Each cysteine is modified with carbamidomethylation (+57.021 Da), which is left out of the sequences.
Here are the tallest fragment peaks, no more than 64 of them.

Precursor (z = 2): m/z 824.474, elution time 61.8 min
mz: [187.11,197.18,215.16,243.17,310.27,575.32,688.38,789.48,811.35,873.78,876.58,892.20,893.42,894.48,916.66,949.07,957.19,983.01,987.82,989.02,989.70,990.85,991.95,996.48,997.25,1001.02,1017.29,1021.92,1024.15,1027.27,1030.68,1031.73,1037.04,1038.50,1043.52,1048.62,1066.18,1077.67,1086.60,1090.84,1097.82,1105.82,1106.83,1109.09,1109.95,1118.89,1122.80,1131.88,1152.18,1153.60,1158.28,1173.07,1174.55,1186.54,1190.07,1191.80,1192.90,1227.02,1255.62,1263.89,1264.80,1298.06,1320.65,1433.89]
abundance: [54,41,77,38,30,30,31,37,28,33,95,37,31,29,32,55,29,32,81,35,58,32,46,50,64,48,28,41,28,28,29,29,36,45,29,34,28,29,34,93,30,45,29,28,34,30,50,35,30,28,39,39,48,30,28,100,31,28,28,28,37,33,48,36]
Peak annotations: [(575.32, "y5"), (688.38, "y6 +I"), (789.48, "y7 +T"), (876.58, "y8 +S"), (989.70, "y9 +L"), (1090.84, "y10 +T"), (1191.80, "y11 +T"), (1320.65, "y12 +E"), (1433.89, "y13 +L"), (215.16, "b2 +LT"), (1186.54, "b11"), (197.18, "b2-H2O"), (310.27, "b3-H2O"), (187.11, "a2"), (990.85, "y9 iso1"), (1192.90, "y11 iso1")]
Proposed sequence: LTLETTLSTIIDSLK, probability 0.99
Modifications: none
Calculated mass: 1646.9342 Da
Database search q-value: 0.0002
Protein: DNA-binding protein HU (hup, P57144)
Position in protein: 23-37
Neutral mass: 1646.933 Da
Stretches of unproven order: L1-T2, D12-K15

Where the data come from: Sample origin: Buchnera aphidicola str. APS (Acyrthosiphon pisum). Buchnera cells isolated from pea aphids, lysed (lysozyme, EDTA, Triton, DNase), pH 10, 5000g spins, 30,000g pellet in TET buffer; SDS-PAGE bands excised; C18 nanoLC-MS/MS on Orbitrap Fusion, HCD; SEQUEST/Proteome Discoverer. Sample details: strain: APS (symbiont of Acyrthosiphon pisum); material: Buchnera cells isolated from pea aphids; host: Acyrthosiphon pisum line LSR1, 4th instar. The proteins underwent trypsin digestion. Tandem mass spectra were obtained on Orbitrap Fusion. Low-resolution MS/MS; allow 0.5 m/z on fragment masses.